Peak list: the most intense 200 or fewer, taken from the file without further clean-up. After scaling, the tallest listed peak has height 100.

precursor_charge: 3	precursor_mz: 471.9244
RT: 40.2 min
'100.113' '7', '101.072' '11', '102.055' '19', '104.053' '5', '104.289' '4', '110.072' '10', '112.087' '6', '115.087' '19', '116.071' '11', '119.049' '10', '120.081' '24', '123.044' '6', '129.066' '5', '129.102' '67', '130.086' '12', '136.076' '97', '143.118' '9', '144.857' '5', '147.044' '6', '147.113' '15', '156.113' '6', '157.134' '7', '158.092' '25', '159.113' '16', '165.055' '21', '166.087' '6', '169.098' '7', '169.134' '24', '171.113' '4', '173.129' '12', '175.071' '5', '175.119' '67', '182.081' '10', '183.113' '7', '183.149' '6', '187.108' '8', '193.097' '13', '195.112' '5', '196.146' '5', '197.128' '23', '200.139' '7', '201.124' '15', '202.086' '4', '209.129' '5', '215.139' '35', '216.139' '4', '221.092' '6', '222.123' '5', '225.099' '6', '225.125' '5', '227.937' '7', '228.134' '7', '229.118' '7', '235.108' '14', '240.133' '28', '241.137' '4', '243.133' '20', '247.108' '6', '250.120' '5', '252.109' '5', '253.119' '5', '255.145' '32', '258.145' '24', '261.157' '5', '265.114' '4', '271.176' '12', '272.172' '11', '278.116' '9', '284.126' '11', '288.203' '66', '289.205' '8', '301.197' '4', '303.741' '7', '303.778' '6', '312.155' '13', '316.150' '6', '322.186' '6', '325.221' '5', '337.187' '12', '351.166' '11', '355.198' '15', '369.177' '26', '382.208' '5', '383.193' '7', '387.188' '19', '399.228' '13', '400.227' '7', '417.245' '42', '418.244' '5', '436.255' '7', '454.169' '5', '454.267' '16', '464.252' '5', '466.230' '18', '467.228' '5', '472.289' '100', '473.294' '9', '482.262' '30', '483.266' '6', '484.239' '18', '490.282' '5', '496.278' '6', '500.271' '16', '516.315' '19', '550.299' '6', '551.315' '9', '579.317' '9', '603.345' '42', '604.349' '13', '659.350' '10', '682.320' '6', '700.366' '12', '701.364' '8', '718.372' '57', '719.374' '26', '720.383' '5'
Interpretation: EKEIPVDSVEIR (99%)
Mass error: +0.2 ppm | Intensity explained: 37% | Cleavages seen: 9 of 11 | Organism: Drosophila melanogaster | Neutral mass: 1412.751 Da | Residues whose order the peaks leave open: E1-K2, P5-V6
Annotated peaks: a1+ = 102.055, R-NH3 immonium = 112.087, y1-NH3+ = 158.092, y1+ = 175.119, y3++ = 209.129, b2-H2O+ = 240.133, b2-H2O+ isotope = 241.137, b2+ = 258.145, y2-NH3+ = 271.176, y2+ = 288.203, y2+ isotope = 289.205, internal PVD = 312.155, internal SVE = 316.150, b3-H2O+ = 369.177, b3+ = 387.188, y3+ = 417.245, y3+ isotope = 418.244, b4-H2O+ = 482.262, b4-H2O+ isotope = 483.266, b4+ = 500.271, y4+ = 516.315, b5-H2O+ = 579.317, y5+ = 603.345, y5+ isotope = 604.349, y6-H2O+ = 700.366, y6-H2O+ isotope = 701.364, y6+ = 718.372, y6+ isotope = 719.374, y6+ 2nd isotope = 720.383

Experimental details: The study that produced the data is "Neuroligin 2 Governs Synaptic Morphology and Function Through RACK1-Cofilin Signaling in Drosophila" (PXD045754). Taxon: Drosophila melanogaster. The study asks how Drosophila Neuroligin 2 (DNlg2) controls F-actin assembly at the neuromuscular junction. Mass spectrometry was used to find DNlg2-interacting proteins. One experiment used GFP-Trap pull-down of EGFP-tagged DNlg2 against a GFP-only control. The other used GST pull-downs of the extracellular and intracellular DNlg2 fragments incubated with adult fly head lysate. Peptides were generated by digestion with trypsin. Which instrument and fragmentation? Q Exactive and HCD.